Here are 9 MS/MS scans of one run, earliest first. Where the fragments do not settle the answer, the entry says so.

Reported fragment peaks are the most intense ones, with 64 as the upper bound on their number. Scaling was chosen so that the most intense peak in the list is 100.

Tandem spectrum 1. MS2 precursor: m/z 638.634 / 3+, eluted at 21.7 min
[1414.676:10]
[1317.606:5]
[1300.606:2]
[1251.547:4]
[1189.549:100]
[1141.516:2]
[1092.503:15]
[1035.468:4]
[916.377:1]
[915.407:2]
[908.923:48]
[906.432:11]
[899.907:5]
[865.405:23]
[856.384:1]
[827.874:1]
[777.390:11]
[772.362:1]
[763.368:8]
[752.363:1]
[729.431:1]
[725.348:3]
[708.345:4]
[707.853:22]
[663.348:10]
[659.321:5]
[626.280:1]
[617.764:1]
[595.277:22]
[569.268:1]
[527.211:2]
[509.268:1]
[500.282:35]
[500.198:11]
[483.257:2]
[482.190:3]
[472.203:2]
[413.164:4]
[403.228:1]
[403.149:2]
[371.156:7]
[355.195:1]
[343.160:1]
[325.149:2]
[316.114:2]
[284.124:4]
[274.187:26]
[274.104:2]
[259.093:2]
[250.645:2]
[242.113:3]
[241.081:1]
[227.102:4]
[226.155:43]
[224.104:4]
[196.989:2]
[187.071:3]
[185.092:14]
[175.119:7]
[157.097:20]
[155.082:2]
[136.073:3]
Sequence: PSGEEPKPGEENYPEVR, 99%
Explained peaks:
* 136.07 = immonium Y
* 155.08 = internal-PG
* 157.10 = a2
* 175.12 = y1
* 185.09 = b2
* 187.07 = internal-GE
* 224.10 = b3-H2O
* 226.16 = internal-PK
* 227.10 = internal-EP
* 241.08 = internal-EE-H2O
* 242.11 = b3
* 250.65 = y4++
* 259.09 = internal-EE
* 274.10 = internal-SGE
* 274.19 = y2
* 284.12 = internal-PGE
* 316.11 = internal-GEE
* 343.16 = a4
* 355.20 = internal-EPK
* 371.16 = b4
* 403.15 = internal-SGEE
* 403.23 = y3
* 413.16 = internal-GEEP
* 472.20 = a5
* 482.19 = b5-H2O
* 483.26 = y4-NH3
* 500.20 = b5
* 500.28 = y4
* 509.27 = internal-PKPGE
* 527.21 = internal-PGEEN
* 595.28 = y10++
* 617.76 = b12-NH3++
* 626.28 = b12++
* 659.32 = y11++
* 663.35 = y5
* 707.85 = y12++
* 725.35 = b7
* 763.37 = y13-H2O++
* 777.39 = y6
* 865.41 = y15++
* 899.91 = y16-H2O++
* 906.43 = y7
* 908.92 = y16++
* 1035.47 = y8
* 1092.50 = y9
* 1189.55 = y10
* 1251.55 = b12
* 1300.61 = y11-NH3

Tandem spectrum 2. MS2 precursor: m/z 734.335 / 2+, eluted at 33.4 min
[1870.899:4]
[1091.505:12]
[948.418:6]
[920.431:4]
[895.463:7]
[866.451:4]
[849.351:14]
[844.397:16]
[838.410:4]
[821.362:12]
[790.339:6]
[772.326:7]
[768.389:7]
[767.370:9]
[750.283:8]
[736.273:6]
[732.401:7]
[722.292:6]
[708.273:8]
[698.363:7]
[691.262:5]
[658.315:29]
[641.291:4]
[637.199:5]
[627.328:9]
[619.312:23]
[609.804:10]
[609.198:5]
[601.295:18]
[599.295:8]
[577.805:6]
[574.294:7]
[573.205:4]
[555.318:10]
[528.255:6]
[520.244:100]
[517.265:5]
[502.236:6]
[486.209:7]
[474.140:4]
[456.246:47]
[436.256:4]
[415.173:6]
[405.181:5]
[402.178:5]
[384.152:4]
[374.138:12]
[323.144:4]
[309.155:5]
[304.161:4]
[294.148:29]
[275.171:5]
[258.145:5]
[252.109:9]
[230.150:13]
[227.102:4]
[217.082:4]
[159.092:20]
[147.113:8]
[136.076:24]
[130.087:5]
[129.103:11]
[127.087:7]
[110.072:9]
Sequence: VC[Trioxidation]ANHYIVPEM[Oxidation]K, 80%; other, 20%
Explained peaks:
* 110.07 = immonium H
* 129.10 = y1-H2O
* 130.09 = y1-NH3
* 136.08 = immonium Y
* 147.11 = y1
* 227.10 = internal-PE
* 230.15 = y2-CH4SO
* 252.11 = internal-NH
* 294.15 = y2
* 323.14 = internal-ANH
* 374.14 = internal-PEM[Oxidation]
* 405.18 = y3-H2O
* 415.17 = internal-NHY
* 456.25 = y4-CH4SO
* 474.14 = internal-C[Trioxidation]ANH
* 486.21 = internal-ANHY
* 502.24 = y4-H2O
* 520.24 = y4
* 528.26 = internal-NHYI
* 555.32 = y5-CH4SO
* 573.21 = b5
* 601.30 = y5-H2O
* 619.31 = y5
* 708.27 = a6
* 732.40 = y6
* 736.27 = b6
* 821.36 = a7
* 849.35 = b7
* 895.46 = y7
* 920.43 = a8
* 948.42 = b8

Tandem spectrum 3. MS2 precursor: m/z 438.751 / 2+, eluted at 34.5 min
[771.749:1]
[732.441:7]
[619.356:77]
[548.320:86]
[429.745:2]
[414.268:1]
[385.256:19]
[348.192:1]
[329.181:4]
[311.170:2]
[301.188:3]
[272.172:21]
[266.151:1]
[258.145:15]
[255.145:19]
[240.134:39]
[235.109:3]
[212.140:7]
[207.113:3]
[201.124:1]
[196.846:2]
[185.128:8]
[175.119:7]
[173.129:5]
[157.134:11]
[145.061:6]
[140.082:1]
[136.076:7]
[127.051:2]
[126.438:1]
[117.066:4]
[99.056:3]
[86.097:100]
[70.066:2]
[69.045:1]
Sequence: GSLAYLPR, 99%
Explained peaks:
* 70.07 = immonium P
* 86.10 = immonium L/I
* 117.07 = a2
* 127.05 = b2-H2O
* 136.08 = immonium Y
* 145.06 = b2
* 157.13 = internal-LA-CO
* 173.13 = internal-SL-CO
* 175.12 = y1
* 185.13 = internal-LA
* 201.12 = internal-SL
* 207.11 = internal-AY-CO
* 235.11 = internal-AY
* 240.13 = b3-H2O
* 255.15 = y2-NH3
* 258.15 = b3
* 266.15 = y4-NH3++
* 272.17 = y2
* 301.19 = a4
* 311.17 = b4-H2O
* 329.18 = b4
* 348.19 = internal-LAY
* 385.26 = y3
* 429.75 = p-H2O++
* 548.32 = y4
* 619.36 = y5
* 732.44 = y6

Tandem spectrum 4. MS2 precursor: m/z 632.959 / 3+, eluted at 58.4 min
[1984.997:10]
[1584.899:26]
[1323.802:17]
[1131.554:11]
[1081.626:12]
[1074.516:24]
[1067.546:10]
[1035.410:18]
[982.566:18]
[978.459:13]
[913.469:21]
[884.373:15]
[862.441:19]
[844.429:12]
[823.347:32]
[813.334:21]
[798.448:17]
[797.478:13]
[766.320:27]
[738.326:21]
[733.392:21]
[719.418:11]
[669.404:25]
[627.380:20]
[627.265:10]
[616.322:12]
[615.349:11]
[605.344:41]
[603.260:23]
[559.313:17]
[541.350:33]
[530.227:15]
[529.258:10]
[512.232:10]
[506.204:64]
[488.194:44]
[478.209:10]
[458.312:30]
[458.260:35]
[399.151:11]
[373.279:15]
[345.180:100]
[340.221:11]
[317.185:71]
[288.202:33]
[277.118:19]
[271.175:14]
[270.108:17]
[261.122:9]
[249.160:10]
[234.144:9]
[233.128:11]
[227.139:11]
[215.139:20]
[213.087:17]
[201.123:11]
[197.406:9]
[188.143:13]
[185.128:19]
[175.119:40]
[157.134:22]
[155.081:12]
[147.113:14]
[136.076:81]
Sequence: C[Pyro-carbamidomethyl]SKFPYGPDEQM[Oxidation]GIIR, 70%; other, 30%
Explained peaks:
* 136.08 = immonium Y
* 175.12 = y1
* 270.11 = internal-GPD
* 271.18 = y2-NH3
* 288.20 = y2
* 399.15 = internal-GPDE
* 458.31 = y4
* 478.21 = a4
* 488.19 = b4-H2O
* 506.20 = b4
* 529.26 = y9-NH3++
* 530.23 = internal-PYGPD
* 603.26 = b5
* 605.34 = y5
* 669.40 = y6-CH4SO
* 733.39 = y6
* 738.33 = a6
* 766.32 = b6
* 798.45 = y7-CH4SO
* 823.35 = b7
* 844.43 = y7-H2O
* 862.44 = y7
* 913.47 = y8-CH4SO
* 1035.41 = b9
* 1067.55 = y10-CH4SO
* 1074.52 = y9
* 1131.55 = y10

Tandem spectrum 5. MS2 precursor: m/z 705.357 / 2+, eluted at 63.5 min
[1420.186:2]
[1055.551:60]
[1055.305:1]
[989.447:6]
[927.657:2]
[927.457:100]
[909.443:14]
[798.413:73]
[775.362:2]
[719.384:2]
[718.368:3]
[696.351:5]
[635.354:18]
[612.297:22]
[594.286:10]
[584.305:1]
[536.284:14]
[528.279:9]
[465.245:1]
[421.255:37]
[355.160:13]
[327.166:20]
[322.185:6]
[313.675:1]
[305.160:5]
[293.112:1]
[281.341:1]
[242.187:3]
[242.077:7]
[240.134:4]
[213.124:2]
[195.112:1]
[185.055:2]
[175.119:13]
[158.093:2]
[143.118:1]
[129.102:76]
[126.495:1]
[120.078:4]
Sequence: SN[Ammonia-loss]GIKEYVDVFR, 75%; other, 25%
Explained peaks:
* 120.08 = immonium F
* 158.09 = y1-NH3
* 175.12 = y1
* 185.06 = b2
* 242.08 = b3
* 242.19 = internal-IK
* 293.11 = internal-EY
* 305.16 = y2-NH3
* 322.19 = y2
* 327.17 = a4
* 355.16 = b4
* 421.26 = y3
* 465.25 = b5-H2O
* 528.28 = y8++
* 536.28 = y4
* 584.31 = a6
* 594.29 = b6-H2O
* 612.30 = b6
* 635.35 = y5
* 696.35 = p-H2O++
* 775.36 = b7
* 798.41 = y6
* 909.44 = y7-H2O
* 927.46 = y7
* 989.45 = b9
* 1055.55 = y8

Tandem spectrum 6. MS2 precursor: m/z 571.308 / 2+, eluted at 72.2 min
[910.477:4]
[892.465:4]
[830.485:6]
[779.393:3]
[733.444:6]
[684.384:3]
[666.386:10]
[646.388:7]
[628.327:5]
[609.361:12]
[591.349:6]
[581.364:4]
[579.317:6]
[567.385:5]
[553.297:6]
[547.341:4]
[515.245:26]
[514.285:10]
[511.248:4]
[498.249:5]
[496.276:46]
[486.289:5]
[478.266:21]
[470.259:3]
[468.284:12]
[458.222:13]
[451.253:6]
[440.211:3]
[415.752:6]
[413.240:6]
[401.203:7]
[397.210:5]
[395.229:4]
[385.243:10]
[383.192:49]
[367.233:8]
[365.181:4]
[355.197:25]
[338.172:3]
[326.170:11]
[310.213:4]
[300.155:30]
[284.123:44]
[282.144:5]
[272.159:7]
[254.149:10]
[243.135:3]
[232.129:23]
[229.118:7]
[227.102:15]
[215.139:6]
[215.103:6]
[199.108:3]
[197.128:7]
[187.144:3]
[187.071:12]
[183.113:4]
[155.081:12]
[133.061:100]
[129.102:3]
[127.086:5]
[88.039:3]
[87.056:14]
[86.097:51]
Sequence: EGILTIGPEVN, 99%
Explained peaks:
* 86.10 = immonium L/I
* 87.06 = immonium N
* 127.09 = internal-GP-CO
* 133.06 = y1
* 155.08 = internal-GP
* 187.07 = b2
* 187.14 = internal-LT-CO
* 197.13 = internal-LT-H2O
* 199.11 = internal-PE-CO
* 215.10 = y2-NH3
* 215.14 = internal-LT
* 227.10 = internal-PE
* 229.12 = internal-EV
* 232.13 = y2
* 272.16 = a3
* 282.14 = b3-H2O
* 284.12 = internal-GPE
* 300.16 = b3
* 326.17 = internal-PEV
* 383.19 = internal-GPEV
* 385.24 = a4
* 395.23 = b4-H2O
* 397.21 = internal-IGPE
* 413.24 = b4
* 440.21 = y4-H2O
* 458.22 = y4
* 486.29 = a5
* 496.28 = b5-H2O
* 514.29 = b5
* 515.25 = y5
* 609.36 = b6-H2O
* 628.33 = y6
* 666.39 = b7-H2O
* 684.38 = b7
* 892.47 = b9-H2O
* 910.48 = b9

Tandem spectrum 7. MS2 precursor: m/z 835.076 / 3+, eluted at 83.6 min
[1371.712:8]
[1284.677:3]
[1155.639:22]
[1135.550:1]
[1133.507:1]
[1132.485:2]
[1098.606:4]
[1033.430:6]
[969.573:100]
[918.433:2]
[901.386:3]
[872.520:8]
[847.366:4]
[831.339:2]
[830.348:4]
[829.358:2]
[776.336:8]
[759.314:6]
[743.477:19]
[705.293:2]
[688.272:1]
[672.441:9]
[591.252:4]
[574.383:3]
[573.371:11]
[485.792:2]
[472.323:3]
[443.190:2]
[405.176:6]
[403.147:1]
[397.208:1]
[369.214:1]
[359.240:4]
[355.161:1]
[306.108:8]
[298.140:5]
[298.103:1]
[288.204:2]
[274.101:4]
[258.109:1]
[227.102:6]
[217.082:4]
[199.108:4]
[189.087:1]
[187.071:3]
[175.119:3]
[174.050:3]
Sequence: SW[Dioxidation]VWNAAADVSEGEPEAVTLAIR, 90%
Explained peaks:
* 175.12 = y1
* 187.07 = internal-AD
* 189.09 = internal-SE-CO
* 199.11 = internal-EP-CO
* 217.08 = internal-SE
* 227.10 = internal-EP
* 258.11 = internal-AAD
* 274.10 = internal-SEG
* 288.20 = y2
* 298.14 = internal-PEA
* 306.11 = b2
* 359.24 = y3
* 397.21 = internal-PEAV
* 403.15 = internal-SEGE
* 405.18 = b3
* 472.32 = y4
* 573.37 = y5
* 591.25 = b4
* 672.44 = y6
* 688.27 = b5-NH3
* 705.29 = b5
* 743.48 = y7
* 759.31 = b6-NH3
* 776.34 = b6
* 829.36 = b7-H2O
* 830.35 = b7-NH3
* 847.37 = b7
* 872.52 = y8
* 901.39 = b8-NH3
* 969.57 = y9
* 1033.43 = b9
* 1098.61 = y10
* 1155.64 = y11
* 1284.68 = y12
* 1371.71 = y13

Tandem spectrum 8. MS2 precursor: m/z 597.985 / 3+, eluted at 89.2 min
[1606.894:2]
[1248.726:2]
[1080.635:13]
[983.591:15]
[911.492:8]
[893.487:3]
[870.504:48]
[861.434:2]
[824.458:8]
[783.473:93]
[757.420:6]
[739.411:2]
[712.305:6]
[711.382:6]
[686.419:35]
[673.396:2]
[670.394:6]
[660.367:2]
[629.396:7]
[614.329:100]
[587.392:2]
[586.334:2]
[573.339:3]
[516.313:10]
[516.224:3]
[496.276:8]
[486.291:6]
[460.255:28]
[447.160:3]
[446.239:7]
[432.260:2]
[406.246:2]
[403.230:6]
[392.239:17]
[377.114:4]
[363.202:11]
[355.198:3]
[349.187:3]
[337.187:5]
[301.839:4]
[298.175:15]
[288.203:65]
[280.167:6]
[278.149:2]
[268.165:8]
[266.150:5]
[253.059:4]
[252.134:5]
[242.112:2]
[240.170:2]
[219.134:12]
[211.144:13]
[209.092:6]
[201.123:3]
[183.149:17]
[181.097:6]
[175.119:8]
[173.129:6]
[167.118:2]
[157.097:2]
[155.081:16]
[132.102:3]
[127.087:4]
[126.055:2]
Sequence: AT[Phospho]PPPPAPLSPGLIDLR, 95%
Explained peaks:
* 155.08 = b2-H3PO4
* 173.13 = internal-LS-CO
* 175.12 = y1
* 183.15 = internal-PL-CO
* 201.12 = internal-LS
* 211.14 = internal-PL
* 242.11 = internal-SPG
* 252.13 = b3-H3PO4
* 253.06 = b2
* 266.15 = internal-PPA
* 268.17 = internal-PGL
* 280.17 = internal-PLS-H2O
* 288.20 = y2
* 298.18 = internal-PLS
* 349.19 = b4-H3PO4
* 355.20 = internal-LSPG
* 363.20 = internal-PPPA
* 392.24 = y7++
* 403.23 = y3
* 446.24 = b5-H3PO4
* 447.16 = b4
* 460.26 = internal-PPPPA
* 496.28 = internal-PGLID
* 516.31 = y4
* 573.34 = internal-PPPAPL
* 614.33 = b7-H3PO4
* 629.40 = y5
* 673.40 = y13++
* 686.42 = y6
* 711.38 = b8-H3PO4
* 712.31 = b7
* 783.47 = y7
* 824.46 = b9-H3PO4
* 870.50 = y8
* 911.49 = b10-H3PO4
* 983.59 = y9
* 1080.64 = y10
* 1248.73 = y12

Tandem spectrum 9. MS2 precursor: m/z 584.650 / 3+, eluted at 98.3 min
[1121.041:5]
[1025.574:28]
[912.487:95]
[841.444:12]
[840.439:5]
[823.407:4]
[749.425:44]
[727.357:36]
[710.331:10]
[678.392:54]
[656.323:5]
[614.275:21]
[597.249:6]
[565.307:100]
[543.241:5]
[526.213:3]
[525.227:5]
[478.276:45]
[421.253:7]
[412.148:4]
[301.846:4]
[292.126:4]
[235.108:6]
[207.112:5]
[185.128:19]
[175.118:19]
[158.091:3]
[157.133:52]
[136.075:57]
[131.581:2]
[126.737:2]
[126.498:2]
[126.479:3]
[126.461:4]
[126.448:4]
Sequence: AIQ[Deamidated]GENIIYALSGFVR, 50%; AIQGEN[Deamidated]IIYALSGFVR, 45%
Same sequence; the site is what is uncertain.
Explained peaks for the first candidate:
* 136.08 = immonium Y
* 157.13 = a2
* 158.09 = y1-NH3
* 175.12 = y1
* 185.13 = b2
* 207.11 = internal-YA-CO
* 235.11 = internal-YA
* 292.13 = internal-SGF
* 421.25 = y3
* 478.28 = y4
* 565.31 = y5
* 597.25 = b6-NH3
* 614.28 = b6
* 678.39 = y6
* 710.33 = b7-NH3
* 727.36 = b7
* 749.43 = y7
* 823.41 = b8-NH3
* 840.44 = b8
* 912.49 = y8
* 1025.57 = y9

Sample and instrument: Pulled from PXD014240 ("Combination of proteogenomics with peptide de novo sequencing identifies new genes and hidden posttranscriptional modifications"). Sample species: Sordaria macrospora. Experimental condition: strain: R19027 (wild type); genotype: wild type; genome: PRJNA391581; material: mycelium; time: 7 days; medium: BMM liquid medium; method: trypsin digestion, pH 8. Digestion: trypsin.